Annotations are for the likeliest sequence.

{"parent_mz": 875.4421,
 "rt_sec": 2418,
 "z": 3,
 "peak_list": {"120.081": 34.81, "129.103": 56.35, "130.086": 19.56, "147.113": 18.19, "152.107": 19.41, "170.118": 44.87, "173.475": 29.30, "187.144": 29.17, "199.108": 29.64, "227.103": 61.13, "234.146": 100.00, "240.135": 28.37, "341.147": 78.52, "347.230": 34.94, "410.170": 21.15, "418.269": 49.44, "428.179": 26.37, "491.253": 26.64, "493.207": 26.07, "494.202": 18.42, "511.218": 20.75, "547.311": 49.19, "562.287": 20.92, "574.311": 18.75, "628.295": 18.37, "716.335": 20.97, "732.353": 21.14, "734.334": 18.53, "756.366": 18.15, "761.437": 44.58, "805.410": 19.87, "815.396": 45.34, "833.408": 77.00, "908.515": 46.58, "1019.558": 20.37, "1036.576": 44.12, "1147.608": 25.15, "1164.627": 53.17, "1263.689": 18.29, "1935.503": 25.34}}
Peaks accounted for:
- y1+, 147.11
- y2+, 234.15
- y3+, 347.23
- y4+, 418.27
- y5+, 547.31
- y6+, 761.44
- y7+, 908.52
- y8+, 1036.58
- y9+, 1164.63
- y10+, 1263.69
- b6+, 734.33
- b7+, 833.41
- y1-H2O+, 129.10
- y1-NH3+, 130.09
- y8-NH3+, 1019.56
- y9-NH3+, 1147.61
- y9-NH3++, 574.31
- b2-H2O+, 240.14
- b6-H2O+, 716.34
- b7-H2O+, 815.40
- a7+, 805.41
- int. PE-CO, 199.11
- int. PE, 227.10
- int. PEN, 341.15
- int. PENS, 428.18
- int. FK(hib)E, 491.25
- int. FK(hib)EA, 562.29
- int. PENSTV, 628.30
- imm(F), 120.08
Proposed sequence: EKEEFAVPENSTVQQFK(hib)EAISK [very likely]
Matched intensity: 80%; Bond coverage: 12 of 21; Protein: Ubiquilin-2 (Ubqln2, Q9QZM0); Location: 42-63; Protein's organism: Mus musculus

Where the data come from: This sample is of Mus musculus origin. Digest: trypsin. Instrument = Q Exactive Plus; fragmentation = HCD.